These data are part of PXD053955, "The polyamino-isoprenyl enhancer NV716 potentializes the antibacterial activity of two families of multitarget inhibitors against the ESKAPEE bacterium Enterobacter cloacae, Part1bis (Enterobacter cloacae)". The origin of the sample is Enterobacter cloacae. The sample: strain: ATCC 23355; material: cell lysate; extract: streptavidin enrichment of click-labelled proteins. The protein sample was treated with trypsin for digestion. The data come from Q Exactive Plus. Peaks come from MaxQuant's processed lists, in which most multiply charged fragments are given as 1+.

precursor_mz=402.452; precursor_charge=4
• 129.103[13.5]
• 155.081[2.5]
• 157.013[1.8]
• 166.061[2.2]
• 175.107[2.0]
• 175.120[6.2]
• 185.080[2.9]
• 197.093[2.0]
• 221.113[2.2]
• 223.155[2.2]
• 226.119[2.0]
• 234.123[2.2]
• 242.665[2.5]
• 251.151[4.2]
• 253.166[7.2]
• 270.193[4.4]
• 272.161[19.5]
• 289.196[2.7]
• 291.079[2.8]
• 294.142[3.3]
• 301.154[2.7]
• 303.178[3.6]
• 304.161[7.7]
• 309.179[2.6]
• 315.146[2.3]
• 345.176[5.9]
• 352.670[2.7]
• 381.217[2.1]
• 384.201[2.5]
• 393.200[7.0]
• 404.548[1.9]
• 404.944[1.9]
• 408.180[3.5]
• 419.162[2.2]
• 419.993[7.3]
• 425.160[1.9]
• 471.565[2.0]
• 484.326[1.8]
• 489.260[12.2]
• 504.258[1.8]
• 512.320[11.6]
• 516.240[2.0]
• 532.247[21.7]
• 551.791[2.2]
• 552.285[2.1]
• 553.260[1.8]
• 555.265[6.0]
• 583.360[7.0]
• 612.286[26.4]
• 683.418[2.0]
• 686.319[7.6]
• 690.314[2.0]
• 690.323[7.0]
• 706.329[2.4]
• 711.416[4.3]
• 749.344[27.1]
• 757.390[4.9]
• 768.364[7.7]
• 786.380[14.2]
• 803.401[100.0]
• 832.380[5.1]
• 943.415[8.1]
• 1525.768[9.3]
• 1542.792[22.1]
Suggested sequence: IRIEAQM(ox)HGGGHER
ID confidence: 0.99
Modified residues: oxidation on M7; Elemental formula: C65H107N25O21S; Calculated monoisotopic mass: 1605.7794 Da; Matched intensity: 25%; Protein match: Cysteine desulfurase IscS (iscS, A0AA42QW76); Position in protein: 224-237; Species: Enterobacter cloacae; Measured neutral mass: 1605.779 Da; Order not shown by the fragments: I1-R2, I3-E4
Peak identities: 175.120 = y(1), 221.113 = y(3)^2+, 253.166 = b(2)-17, 270.193 = b(2), 304.161 = y(2), 484.326 = a(4), 512.320 = b(4), 555.265 = y(5), 583.360 = b(5), 612.286 = y(6), 683.418 = a(6), 711.416 = b(6), 749.344 = y(7), 832.380 = y(8)-64